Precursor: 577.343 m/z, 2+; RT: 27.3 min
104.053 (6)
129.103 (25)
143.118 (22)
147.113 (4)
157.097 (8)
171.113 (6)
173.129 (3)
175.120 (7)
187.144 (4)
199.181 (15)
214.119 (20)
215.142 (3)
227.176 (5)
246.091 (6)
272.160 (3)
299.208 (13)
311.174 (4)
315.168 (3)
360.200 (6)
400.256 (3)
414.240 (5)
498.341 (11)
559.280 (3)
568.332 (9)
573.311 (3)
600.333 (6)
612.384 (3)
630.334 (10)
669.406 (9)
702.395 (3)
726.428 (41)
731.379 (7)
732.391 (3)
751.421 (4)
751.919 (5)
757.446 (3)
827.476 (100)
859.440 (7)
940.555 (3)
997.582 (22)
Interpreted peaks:
y1: 175.120
y4: 498.341
y5: 612.384
y6: 669.406
y7: 726.428
y8: 827.476
y8²⁺: 414.240
y9: 940.555
y10: 997.582
b2: 157.097
b3: 214.119
a2: 129.103
precursor-H2O²⁺: 568.332
internal GI-CO: 143.118
internal GI: 171.113
internal IT-CO: 187.144
internal LL-CO: 199.181
internal IT: 215.142
internal LL: 227.176
internal GIT: 272.160
Best hit: GVGITGGNPLLR
Estimated confidence: 0.99
Mods: none | Elemental formula: C50H88N16O15 | Calculated mass: 1152.6615 Da | Cleavages seen: 8 of 11 | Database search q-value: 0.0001 | Residues the ladder does not order: G1-V2, P9-L11
Probably co-isolated: MNIKVGILGATGNVGQR [z=3] - b2 246.091, y3 360.200, y5 573.311, y6 630.334, y7 731.379, y9 859.440

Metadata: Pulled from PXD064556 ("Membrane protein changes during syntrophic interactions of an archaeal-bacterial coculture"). The study's record names Nitratidesulfovibrio vulgaris str. Hildenborough and Methanococcus maripaludis S2. Experimental condition: treatment: monoculture; material: whole cells; medium: CCMA medium, anaerobic, 37 °C; time: stationary phase. Proteolysis was carried out with trypsin. Instrument: Orbitrap Exploris 480, HCD.